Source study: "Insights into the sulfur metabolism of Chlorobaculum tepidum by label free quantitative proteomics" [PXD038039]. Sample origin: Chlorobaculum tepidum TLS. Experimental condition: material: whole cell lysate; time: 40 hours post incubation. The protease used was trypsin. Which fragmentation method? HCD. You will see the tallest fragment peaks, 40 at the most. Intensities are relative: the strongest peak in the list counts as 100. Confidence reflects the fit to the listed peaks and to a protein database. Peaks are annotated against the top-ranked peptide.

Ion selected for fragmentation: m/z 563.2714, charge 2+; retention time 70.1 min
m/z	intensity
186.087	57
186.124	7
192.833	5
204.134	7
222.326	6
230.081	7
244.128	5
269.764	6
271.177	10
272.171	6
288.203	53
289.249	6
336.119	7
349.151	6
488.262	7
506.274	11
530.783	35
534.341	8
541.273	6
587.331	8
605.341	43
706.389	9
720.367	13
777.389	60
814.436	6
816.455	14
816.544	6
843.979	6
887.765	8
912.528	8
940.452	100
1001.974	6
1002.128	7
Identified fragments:
288.203	y2 +IR
506.274	y3 +W[Dioxidation]
605.341	y4 +V
720.367	y5 +D
777.389	y6 +G
940.452	y7 +Y
186.087	b2 +GQ
349.151	b3 +Y
271.177	y2-NH3
488.262	y3-H2O
587.331	y4-H2O
336.119	internal YGD
Candidates, best first:
* GQYGDVW[Dioxidation]IR, probability 0.90
Modifications: dioxidation on W7; Intensity explained: 69%; From protein: Elongation factor G (fusA-2, Q8KG26); Protein's organism: Chlorobaculum tepidum; Precursor neutral mass: 1124.528 Da